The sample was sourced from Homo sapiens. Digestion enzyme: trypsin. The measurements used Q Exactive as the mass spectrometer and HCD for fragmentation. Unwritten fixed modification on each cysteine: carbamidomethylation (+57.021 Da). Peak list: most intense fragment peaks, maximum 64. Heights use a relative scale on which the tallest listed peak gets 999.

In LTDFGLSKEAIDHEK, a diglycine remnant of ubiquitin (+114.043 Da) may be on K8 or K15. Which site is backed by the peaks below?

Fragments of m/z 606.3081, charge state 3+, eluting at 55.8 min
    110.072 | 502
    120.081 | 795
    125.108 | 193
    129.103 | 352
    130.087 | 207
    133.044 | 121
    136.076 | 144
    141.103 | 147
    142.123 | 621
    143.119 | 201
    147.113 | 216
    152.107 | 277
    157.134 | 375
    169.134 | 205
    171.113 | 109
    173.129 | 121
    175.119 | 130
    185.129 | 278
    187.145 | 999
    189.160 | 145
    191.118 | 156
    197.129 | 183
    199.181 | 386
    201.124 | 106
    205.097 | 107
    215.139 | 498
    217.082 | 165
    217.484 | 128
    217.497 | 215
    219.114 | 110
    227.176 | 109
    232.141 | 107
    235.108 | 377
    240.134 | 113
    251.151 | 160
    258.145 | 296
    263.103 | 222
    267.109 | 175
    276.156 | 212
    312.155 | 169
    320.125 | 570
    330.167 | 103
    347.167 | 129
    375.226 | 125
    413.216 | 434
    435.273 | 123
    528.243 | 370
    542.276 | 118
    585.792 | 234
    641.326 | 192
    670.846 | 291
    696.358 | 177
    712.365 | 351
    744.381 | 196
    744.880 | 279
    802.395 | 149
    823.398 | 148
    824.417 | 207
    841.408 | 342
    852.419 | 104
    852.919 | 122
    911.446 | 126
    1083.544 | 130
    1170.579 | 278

The modification must be on K8, not on K15, to fit y3 at 413.216, y4 at 528.243 and y6 at 712.365. K8 is the modified position, so the peptide reads LTDFGLSK(gg)EAIDHEK.

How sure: confident, 99%
Fragment annotation: 110.072 imm H, 120.081 imm F, 129.103 y1-H2O, 130.087 y1-NH3, 143.119 internal-GL-CO, 147.113 y1, 157.134 internal-AI-CO, 171.113 internal-GL, 173.129 internal-LS-CO, 185.129 internal-AI, 187.145 a2, 197.129 b2-H2O, 201.124 internal-LS, 205.097 internal-FG, 215.139 b2, 217.082 internal-TD, 235.108 internal-DF-CO, 258.145 y2-H2O, 263.103 internal-DF, 267.109 internal-HE, 276.156 y2, 312.155 b3-H2O, 320.125 internal-DFG, 330.167 b3, 413.216 y3, 528.243 y4, 542.276 y8²⁺, 585.792 y9²⁺, 641.326 y5, 670.846 y11²⁺, 712.365 y6, 744.381 y12²⁺, 744.880 y12²⁺+i, 823.398 y7-H2O, 841.408 y7, 852.419 y14²⁺, 852.919 y14²⁺+i, 1083.544 y8, 1170.579 y9